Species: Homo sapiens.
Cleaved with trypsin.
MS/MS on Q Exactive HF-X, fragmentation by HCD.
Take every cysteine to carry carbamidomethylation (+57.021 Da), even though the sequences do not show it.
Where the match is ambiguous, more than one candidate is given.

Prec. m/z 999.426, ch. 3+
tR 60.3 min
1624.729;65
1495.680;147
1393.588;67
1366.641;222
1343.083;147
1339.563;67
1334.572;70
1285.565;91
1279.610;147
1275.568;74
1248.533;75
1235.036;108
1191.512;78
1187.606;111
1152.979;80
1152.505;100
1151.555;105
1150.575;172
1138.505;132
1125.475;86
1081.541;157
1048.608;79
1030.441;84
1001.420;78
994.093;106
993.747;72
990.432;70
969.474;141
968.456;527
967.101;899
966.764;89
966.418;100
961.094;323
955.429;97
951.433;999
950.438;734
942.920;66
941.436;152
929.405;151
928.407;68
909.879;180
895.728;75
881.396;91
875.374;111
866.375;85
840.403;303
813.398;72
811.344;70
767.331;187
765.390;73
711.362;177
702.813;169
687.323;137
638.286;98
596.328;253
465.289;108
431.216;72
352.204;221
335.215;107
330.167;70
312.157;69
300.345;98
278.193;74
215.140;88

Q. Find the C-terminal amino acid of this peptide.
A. Residue: arginine (R).

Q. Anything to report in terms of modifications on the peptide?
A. Yes. The peptide carries the following: a SILAC label on K6, phosphorylation on S16 and a heavy SILAC label on R25.

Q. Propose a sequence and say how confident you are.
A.
* LTDTSK[+4.0251]DEENHEESES[+79.9663]LQEDMLGNR[+6.0201] [85%]
* something unlisted [15%]

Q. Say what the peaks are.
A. y3+ = 352.204; y4+ = 465.289; y5+ = 596.328; y6+ = 711.362; y7+ = 840.403; y8+ = 968.456; y9+ = 1081.541; y10+ = 1248.533; b2+ = 215.140; b3+ = 330.167; b4+ = 431.216; b7+ = 765.390; y8-H2O+ = 950.438; y8-NH3+ = 951.433; y10-H3PO4+ = 1150.575; y11-H3PO4+ = 1279.610; y12-H3PO4+ = 1366.641; y13-H3PO4+ = 1495.680; y14-H3PO4+ = 1624.729; y15-H3PO4++ = 881.396; b3-H2O+ = 312.157; b15-NH3++ = 866.375; precursor-H3PO4+++ = 966.764; precursor-NH3+++ = 993.747

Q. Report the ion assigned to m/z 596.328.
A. Peak m/z 596.328 -> y5+: the last 5 residues (MLGNR), charge 1+.

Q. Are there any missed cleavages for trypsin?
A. None present.